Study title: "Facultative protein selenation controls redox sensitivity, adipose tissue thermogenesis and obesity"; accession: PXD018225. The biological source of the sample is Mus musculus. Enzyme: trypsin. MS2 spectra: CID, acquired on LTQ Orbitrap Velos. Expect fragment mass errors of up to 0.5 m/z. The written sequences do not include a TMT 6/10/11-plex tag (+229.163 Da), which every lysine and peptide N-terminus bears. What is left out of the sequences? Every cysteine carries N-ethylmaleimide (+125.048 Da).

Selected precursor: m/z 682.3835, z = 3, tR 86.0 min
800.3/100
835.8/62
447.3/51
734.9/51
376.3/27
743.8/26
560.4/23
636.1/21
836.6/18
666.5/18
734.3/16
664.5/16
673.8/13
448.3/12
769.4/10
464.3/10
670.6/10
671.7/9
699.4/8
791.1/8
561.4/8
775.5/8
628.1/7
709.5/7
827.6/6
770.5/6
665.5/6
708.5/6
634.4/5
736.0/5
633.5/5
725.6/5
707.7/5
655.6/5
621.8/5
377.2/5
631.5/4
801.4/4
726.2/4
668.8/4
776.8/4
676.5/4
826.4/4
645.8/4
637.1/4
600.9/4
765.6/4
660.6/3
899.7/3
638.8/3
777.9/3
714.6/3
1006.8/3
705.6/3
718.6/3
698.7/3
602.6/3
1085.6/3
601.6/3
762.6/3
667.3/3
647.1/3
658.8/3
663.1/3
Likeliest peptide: VCIVGSGNWGSAIAK
Confidence in the match: 0.99
Runners-up: none found
Formula: C86[13C]8H151N21[15N]2O25S
Calculated mass: 2044.1181 Da
Peak annotations:
mz,ion
376.3,y1
377.2,y1 iso1
447.3,y2
448.3,y2 iso1
560.4,y3
561.4,y3 iso1
631.5,y4
636.1,b9 2+
638.8,y11 2+
664.5,b10 2+
718.6,y5
734.3,b12-H2O 2+
743.8,b12 2+
769.4,b4
770.5,b4 iso1
775.5,y6
791.1,b13-H2O 2+
800.3,b13 2+
835.8,b14 2+